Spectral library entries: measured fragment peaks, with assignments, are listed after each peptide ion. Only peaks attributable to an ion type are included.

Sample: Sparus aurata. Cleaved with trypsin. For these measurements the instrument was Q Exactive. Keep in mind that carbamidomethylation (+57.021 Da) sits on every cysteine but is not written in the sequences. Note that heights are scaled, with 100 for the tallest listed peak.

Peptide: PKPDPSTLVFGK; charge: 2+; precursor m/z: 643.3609
120.080 6 F immonium
129.102 100 y1-H2O
130.086 3 y1-NH3
147.112 7 y1
186.123 2 y2-H2O
204.133 6 y2
226.154 32 b2
268.128 2 int PST-H2O
286.137 2 int PST
351.201 8 y3
399.222 3 int PSTL
424.745 6 y8++
438.232 3 b4
450.269 4 y4
498.292 4 int PSTLV
530.785 6 y10++
563.353 2 y5
594.832 5 y11++
611.299 6 int PDPSTL
645.357 2 int PSTLVF
848.483 28 y8
963.508 3 y9
1060.562 35 y10
Reliability: 99%

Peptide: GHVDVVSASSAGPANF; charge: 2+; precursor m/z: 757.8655
110.071 48 H immonium
120.081 75 F immonium
127.086 20 int GP-CO
141.102 24 int PA-CO
155.081 39 int GP
159.112 33 int VS-CO
166.086 17 y1
167.093 15 a2
169.097 42 int PA
187.107 32 int VS
195.087 86 b2
216.097 17 int SAG
226.118 46 int AGP
263.102 47 y2-NH3
280.128 67 y2
283.139 52 int PAN
294.155 35 b3
340.160 33 int GPAN
409.181 62 b4
431.191 21 y4-NH3
448.218 54 y4
480.255 26 a5
488.211 20 y5-NH3
505.239 47 y5
508.250 100 b5
579.322 16 a6
607.318 98 b6
676.341 15 b7-H2O
694.349 33 b7
747.375 33 b8-H2O
765.386 46 b8
834.401 14 b9-H2O
852.417 33 b9
921.438 23 b10-H2O
992.476 36 b11-H2O
1010.487 29 b11
1067.506 59 b12
1235.600 14 b14
Reliability: 99%

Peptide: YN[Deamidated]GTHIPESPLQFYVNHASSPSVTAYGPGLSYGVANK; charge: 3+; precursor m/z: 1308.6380
296.134 10 int GTH
332.191 9 y3
488.279 14 y5
546.224 8 a5
556.211 14 b5-H2O
574.221 28 b5
651.342 12 y6
659.310 43 a6
669.292 17 b6-H2O
687.305 100 b6
738.370 18 y7
1005.533 20 y10
1035.482 7 b18++
1062.549 34 y11
1113.507 6 b20-H2O++
1225.618 17 y12
1296.645 11 y13
1302.954 6 precursor-NH3+++
1338.630 5 b12
1350.143 6 b25++
1397.695 16 y14
1431.662 6 b26++
1496.747 5 y15
1583.800 5 y16
1610.274 6 y31-H2O++
1619.287 41 y31++
1680.845 25 y17
1767.859 7 y18
1854.910 12 y19
1861.865 9 b16
1925.940 8 y20
1926.954 12 y20 13C
2177.038 8 y22
Reliability: 95%

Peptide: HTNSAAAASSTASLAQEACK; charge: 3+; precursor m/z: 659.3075
147.112 62 y1
155.081 20 int TA-H2O
159.076 15 int SA
173.091 13 int TA
173.128 17 int SL-CO
189.086 13 int ST
200.102 16 int AQ
201.122 22 int SL
240.097 21 int QE-H2O
258.107 23 int QE
291.634 17 b6++
307.141 46 y2
311.134 13 int AQE-H2O
327.151 42 b7++
329.144 18 int AQE
362.670 57 b8++
378.179 42 y3
406.185 33 b9++
491.221 13 b11-H2O++
507.220 31 y4
511.223 13 b5
526.739 12 b12-H2O++
582.259 63 b6
635.280 38 y5
653.297 80 b7
706.316 100 y6
724.334 53 b8
793.355 16 b9-H2O
811.368 13 b9
819.401 31 y7
880.387 18 b10-H2O
906.432 72 y8
977.466 39 y9
1139.506 22 b13-H2O
Reliability: 99%